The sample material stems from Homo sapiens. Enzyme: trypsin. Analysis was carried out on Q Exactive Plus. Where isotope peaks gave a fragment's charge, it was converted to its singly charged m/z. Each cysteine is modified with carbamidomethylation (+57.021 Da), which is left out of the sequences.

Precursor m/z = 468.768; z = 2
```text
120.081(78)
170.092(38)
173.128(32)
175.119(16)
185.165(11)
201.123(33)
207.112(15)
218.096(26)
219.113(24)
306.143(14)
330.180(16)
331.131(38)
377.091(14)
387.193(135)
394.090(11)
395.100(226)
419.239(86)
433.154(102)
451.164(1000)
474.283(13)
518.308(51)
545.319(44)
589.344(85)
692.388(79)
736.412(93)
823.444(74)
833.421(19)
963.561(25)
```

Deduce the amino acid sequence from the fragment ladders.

With a charge of 2+, the precursor at m/z 468.768 amounts to 935.521 Da as a neutral molecule.

In the y series, reading runs from the C-terminus and begins at water plus a proton (19.018):
y1 175.119: +156.101 = R
y3 419.239: +244.120 = a gap that could be F + P, or L/I + M
y4 518.308: +99.069 = V
y5 589.344: +71.036 = A
y6 736.412: +147.068 = F
y7 823.444: +87.032 = S
The whole peptide (MH+) lies 113.08 above the last y ion, matching L/I

Putting the steps together: LSFAV(244.120 Da)R. This is not a full sequence. I and L are not distinguished.

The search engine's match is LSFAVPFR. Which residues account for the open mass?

PF weighs 244.121, for the gap of 244.120.
Total: 935.523 Da calculated, 935.521 Da from the precursor.

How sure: 99%
Interpreted peaks: 120.081 is immonium F, 173.128 is a2+, 175.119 is y1+, 201.123 is b2+, 306.143 is internal-SFA, 330.180 is b3-H2O+, 419.239 is y3+, 518.308 is y4+, 589.344 is y5+, 736.412 is y6+, 823.444 is y7+